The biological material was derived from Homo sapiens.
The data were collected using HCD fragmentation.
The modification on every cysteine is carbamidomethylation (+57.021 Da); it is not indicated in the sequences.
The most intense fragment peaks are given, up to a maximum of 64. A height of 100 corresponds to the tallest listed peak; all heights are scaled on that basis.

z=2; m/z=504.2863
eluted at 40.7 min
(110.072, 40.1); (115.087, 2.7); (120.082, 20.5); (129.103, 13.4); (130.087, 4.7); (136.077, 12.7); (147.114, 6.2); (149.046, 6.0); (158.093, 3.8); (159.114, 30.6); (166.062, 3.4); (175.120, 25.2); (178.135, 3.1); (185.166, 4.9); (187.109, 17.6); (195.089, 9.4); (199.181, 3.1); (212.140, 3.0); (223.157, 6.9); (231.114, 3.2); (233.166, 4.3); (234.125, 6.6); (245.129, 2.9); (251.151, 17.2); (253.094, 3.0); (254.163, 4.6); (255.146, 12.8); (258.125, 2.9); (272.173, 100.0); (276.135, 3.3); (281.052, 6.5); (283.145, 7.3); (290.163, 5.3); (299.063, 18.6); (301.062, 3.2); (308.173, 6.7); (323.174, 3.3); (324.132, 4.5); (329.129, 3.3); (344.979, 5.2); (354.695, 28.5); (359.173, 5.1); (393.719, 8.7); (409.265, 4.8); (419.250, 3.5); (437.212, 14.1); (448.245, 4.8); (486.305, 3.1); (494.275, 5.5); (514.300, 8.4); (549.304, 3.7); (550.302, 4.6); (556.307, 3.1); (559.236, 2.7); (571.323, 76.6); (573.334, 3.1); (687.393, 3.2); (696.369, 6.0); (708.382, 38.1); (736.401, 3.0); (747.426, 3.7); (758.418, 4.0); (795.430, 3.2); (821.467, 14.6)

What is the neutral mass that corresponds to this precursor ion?
Applying (m/z − 1.00728) × 2 yields 1006.558 Da.

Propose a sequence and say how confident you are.
SVLHGIEPR (confidence 0.99)

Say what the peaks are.
110.072 is imm. H | 158.093 is y1-NH3 | 159.114 is a2 | 175.120 is y1 | 187.109 is b2 | 195.089 is int HG | 223.157 is int LH-CO | 251.151 is int LH | 254.163 is y2-H2O | 255.146 is y2-NH3 | 272.173 is y2 | 308.173 is int LHG | 354.695 is y6++ | 494.275 is b5 | 514.300 is y4 | 571.323 is y5 | 708.382 is y6 | 736.401 is b7 | 821.467 is y7

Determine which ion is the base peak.
Ion y2 is the peak at m/z 272.173: the last 2 residues (PR), charge 1+.

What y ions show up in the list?
y1, y2, y4, y5, y6 and y7.

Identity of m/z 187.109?
The peak at m/z 187.109 comes from b2, that is, the first 2 residues (SV), charge 1+.

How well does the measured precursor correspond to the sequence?
Computed m/z 504.2853, giving +2.1 ppm error.